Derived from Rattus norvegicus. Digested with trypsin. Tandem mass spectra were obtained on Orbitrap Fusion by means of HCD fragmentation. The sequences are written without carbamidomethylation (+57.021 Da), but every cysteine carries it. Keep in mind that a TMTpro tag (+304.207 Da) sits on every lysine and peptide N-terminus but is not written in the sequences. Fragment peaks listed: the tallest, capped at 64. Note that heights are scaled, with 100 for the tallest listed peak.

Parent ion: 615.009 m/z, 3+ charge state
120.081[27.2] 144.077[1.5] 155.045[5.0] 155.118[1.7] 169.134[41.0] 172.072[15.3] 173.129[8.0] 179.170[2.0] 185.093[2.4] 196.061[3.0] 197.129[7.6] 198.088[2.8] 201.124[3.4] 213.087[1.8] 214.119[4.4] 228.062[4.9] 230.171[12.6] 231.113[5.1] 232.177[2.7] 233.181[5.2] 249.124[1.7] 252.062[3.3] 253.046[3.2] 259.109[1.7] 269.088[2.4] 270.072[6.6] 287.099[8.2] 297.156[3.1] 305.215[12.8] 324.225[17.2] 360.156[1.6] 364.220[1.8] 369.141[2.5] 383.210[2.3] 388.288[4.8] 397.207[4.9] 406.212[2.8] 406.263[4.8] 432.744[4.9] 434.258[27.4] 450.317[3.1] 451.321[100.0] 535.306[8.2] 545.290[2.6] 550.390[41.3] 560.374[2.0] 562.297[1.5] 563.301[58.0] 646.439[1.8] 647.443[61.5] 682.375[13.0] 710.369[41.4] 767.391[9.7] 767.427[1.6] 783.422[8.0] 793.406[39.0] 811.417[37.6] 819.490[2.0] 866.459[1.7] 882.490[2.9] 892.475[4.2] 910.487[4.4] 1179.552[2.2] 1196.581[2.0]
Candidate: EEFTVNGDPVK, 99%
Elemental formula: C70[13C]14H133N15[15N]4O26
Theoretical neutral mass: 1842.0020 Da
Matched intensity: 85%
Bonds covered: 9 of 10
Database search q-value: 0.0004
Protein match: Glutamate receptor ionotropic, NMDA 1 (Grin1, P35439)
Protein's organism: Rattus norvegicus
Order not fixed by the main ion series: G7-D8
Ion assignments:
Imm-F: 120.081
int. NG-CO: 144.077
int. PV-CO: 169.134
int. NG: 172.072
int. TV-CO: 173.129
int. DP-CO: 185.093
int. PV: 197.129
int. TV: 201.124
int. DP: 213.087
int. VN: 214.119
int. FT-H2O: 231.113
int. FT: 249.124
int. NGD: 287.099
tag ion: 305.215
y3++: 324.225
a1: 406.263
b1: 434.258
y1: 451.321
a2: 535.306
b2-H2O: 545.290
y2: 550.390
b2: 563.301
y3: 647.443
a3: 682.375
b3: 710.369
a4: 783.422
b4-H2O: 793.406
b4: 811.417
y5: 819.490
a5: 882.490
b5-H2O: 892.475
b5: 910.487
b8-NH3: 1179.552
b8: 1196.581